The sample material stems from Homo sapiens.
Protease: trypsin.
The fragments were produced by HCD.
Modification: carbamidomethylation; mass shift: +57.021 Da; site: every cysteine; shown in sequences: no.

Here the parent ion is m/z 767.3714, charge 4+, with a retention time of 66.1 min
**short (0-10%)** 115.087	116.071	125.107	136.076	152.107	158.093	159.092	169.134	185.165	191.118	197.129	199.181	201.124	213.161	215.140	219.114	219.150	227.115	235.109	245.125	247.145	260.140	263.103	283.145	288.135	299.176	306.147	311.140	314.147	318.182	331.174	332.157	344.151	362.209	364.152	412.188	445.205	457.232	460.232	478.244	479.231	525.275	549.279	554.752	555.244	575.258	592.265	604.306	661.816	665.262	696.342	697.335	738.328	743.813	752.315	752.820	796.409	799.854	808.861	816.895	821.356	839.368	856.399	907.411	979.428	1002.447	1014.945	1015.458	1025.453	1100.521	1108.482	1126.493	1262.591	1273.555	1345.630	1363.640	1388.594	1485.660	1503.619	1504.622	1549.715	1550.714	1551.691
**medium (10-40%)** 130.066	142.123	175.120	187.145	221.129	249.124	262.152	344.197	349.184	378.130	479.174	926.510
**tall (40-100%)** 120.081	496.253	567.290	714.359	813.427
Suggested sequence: LTFYPPHQDYTWTFDDIIVFAFSSR
Assignment confidence: firm, 99%
Elemental formula: C148H200N32O40
Explained intensity: 82%
Cleavages seen: 14 of 24
Protein's organism: Homo sapiens
Measured neutral mass: 3065.456 Da
Peaks accounted for:
- 175.120: y1+
- 262.152: y2+
- 349.184: y3+
- 496.253: y4+
- 567.290: y5+
- 714.359: y6+
- 813.427: y7+
- 926.510: y8+
- 215.140: b2+
- 362.209: b3+
- 525.275: b4+
- 1262.591: b10+
- 1363.640: b11+
- 1549.715: b12+
- 158.093: y1-NH3+
- 245.125: y2-NH3+
- 331.174: y3-H2O+
- 332.157: y3-NH3+
- 478.244: y4-H2O+
- 479.231: y4-NH3+
- 549.279: y5-H2O+
- 696.342: y6-H2O+
- 697.335: y6-NH3+
- 796.409: y7-NH3+
- 197.129: b2-H2O+
- 344.197: b3-H2O+
- 1345.630: b11-H2O+
- 187.145: a2+
- 185.165: IV-CO internal
- 191.118: FA-CO internal
- 213.161: IV internal
- 219.114: FA internal
- 219.150: VF-CO internal
- 221.129: TF-CO internal
- 235.109: FS internal
- 247.145: VF internal
- 249.124: TF internal
- 260.140: TW-CO internal
- 263.103: FD internal
- 283.145: FY-CO internal
- 288.135: TW internal
- 306.147: AFS internal
- 311.140: FY internal
- 318.182: VFA internal
- 364.152: TFD internal
- 378.130: FDD internal
- 412.188: TFY internal
- 457.232: DDII internal
- 460.232: PPHQ internal
- 575.258: PPHQD internal
- 738.328: PPHQDY internal
- 120.081: immonium F
- 136.076: immonium Y
- 159.092: immonium W
- 1550.714: b12+ iso1